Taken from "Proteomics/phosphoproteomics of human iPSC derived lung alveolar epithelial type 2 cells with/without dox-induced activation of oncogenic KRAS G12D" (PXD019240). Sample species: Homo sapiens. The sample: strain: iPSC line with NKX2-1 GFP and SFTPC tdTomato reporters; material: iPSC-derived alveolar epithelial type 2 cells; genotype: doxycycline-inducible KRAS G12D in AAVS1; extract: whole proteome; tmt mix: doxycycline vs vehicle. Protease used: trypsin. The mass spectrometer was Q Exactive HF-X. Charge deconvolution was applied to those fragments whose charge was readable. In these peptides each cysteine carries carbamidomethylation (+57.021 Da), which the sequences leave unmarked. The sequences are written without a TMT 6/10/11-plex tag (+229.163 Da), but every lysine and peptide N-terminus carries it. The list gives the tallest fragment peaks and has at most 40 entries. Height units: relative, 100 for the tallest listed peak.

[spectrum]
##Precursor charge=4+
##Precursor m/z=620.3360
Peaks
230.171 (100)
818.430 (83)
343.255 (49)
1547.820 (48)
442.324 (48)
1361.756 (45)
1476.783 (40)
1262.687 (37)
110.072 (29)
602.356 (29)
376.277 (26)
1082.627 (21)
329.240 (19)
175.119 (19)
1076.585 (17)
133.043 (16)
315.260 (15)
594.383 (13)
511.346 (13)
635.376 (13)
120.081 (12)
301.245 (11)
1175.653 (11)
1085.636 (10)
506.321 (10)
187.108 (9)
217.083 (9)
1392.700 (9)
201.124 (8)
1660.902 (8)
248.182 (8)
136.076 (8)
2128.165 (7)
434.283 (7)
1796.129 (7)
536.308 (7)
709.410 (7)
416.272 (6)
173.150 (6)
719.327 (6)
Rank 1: LVCTDIADVSVKQCQQR, probability 99%
Mods: only the fixed ones | Formula: C98[13C]8H182N28[15N]2O33S2 | Calculated mass: 2477.3136 Da | Bonds covered: 12 of 16 | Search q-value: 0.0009 | Protein match: mRNA cap guanine-N(7) methyltransferase (RNMT, O43148) | Organism: Homo sapiens | Order taken from the database: T4-D5, Q13-Q16
Identified fragments: 133.043 (imm. C(cam)); 175.119 (y1); 187.108 (internal VS); 217.083 (internal TD); 230.171 (tag ion); 315.260 (a1); 343.255 (b1); 442.324 (b2); 602.356 (b3); 719.327 (y5); 818.430 (b5); 1076.585 (y6); 1175.653 (y7); 1262.687 (y8); 1361.756 (y9); 1476.783 (y10); 1547.820 (y11); 1660.902 (y12)